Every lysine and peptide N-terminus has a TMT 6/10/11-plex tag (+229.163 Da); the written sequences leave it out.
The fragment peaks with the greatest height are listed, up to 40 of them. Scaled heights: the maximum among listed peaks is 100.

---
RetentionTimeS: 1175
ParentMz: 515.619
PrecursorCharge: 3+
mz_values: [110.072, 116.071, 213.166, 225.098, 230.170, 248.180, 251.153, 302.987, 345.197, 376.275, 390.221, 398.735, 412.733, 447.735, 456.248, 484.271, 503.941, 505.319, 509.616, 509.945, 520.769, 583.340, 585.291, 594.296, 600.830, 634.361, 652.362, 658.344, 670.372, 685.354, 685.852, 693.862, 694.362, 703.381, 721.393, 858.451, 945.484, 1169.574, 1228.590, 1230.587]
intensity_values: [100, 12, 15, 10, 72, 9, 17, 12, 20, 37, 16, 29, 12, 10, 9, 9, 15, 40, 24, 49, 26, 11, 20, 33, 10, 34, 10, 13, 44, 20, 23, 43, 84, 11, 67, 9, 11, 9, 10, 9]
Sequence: DRVSHSEEK (confident, 99%)
PTMs: only the fixed ones
Chemical formula: C59[13C]8H111N17[15N]2O22
Intensity explained: 65%
Bonds covered: 8 of 8
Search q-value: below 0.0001
Protein's organism: Equus caballus
Measured neutral mass: 1543.835 Da
Labelled peaks:
110.072: immonium H
225.098: int. SH
230.170: whole tag
251.153: b2++
345.197: b1
376.275: y1
412.733: b5++
447.735: b6-NH3++
456.248: b6++
484.271: b2-NH3
505.319: y2
509.616: parent-H2O+++
509.945: parent-NH3+++
520.769: b7++
583.340: b3-NH3
585.291: b8++
600.830: y8++
634.361: y3
670.372: b4-NH3
703.381: y4-H2O
721.393: y4
858.451: y5
945.484: y6
1169.574: b8

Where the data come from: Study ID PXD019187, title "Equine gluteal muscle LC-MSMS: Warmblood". Origin (species): Equus caballus. The sample: strain: Warmblood; material: gluteus medius muscle; mixed groups: myofibrillar myopathy and control horses in one TMT10 set; extract: RIPA buffer protein extract, tryptic peptides. The proteins were cleaved with trypsin. These spectra were measured on Q Exactive HF.